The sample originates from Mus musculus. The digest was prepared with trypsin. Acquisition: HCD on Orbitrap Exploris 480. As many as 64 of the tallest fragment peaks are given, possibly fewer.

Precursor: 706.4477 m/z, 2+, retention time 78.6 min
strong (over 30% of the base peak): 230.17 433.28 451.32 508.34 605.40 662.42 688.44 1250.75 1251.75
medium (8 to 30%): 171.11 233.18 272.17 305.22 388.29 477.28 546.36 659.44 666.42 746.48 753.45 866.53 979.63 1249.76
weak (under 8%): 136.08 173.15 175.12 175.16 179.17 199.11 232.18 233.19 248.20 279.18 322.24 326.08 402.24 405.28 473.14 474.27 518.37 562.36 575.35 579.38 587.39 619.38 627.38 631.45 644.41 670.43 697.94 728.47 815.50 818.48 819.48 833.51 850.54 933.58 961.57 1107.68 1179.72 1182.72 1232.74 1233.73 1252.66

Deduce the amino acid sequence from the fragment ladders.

Precursor m/z 706.4477 at 2+ works out to 1410.881 Da neutral mass.

Take water plus a proton (19.018) as the start and read the y series from the C-terminus:
y1 451.32: +432.30 = K(+304.21)
y2 579.38: +128.06 = Q
y3 666.42: +87.04 = S
y4 753.45: +87.03 = S
y5 866.53: +113.08 = L/I
y6 979.63: +113.10 = L/I
Final y -> MH+: 432.26 = Q with the terminal +304.21

We read the b series from the N-terminus, starting from a proton (1.007):
b1 433.28: +432.27 = Q with the terminal +304.21
b2 546.36: +113.08 = L/I
b3 659.44: +113.08 = L/I
b4 746.48: +87.04 = S
b5 833.51: +87.03 = S
b6 961.57: +128.06 = Q
Taking water and the last b ion from MH+ leaves 432.31 = K(+304.21)

The spectrum matches (+304.21)-QLLSSQK(+304.21), whose calculated mass is 1410.869 Da. These steps cannot tell L from I.

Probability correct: 99%
Assignments:
y1 451.32
b1 433.28
b2 546.36
intact tag 305.22
y4 753.45
b3 659.44
y3 666.42
b4 746.48
y5 866.53
y6 979.63
a1 405.28
y2 579.38
a3 631.45
a2 518.37
b5 833.51
b6 961.57
b5-H2O 815.50
p-NH3 2+ 697.94
a6 933.58
b4-H2O 728.47
y2-NH3 562.36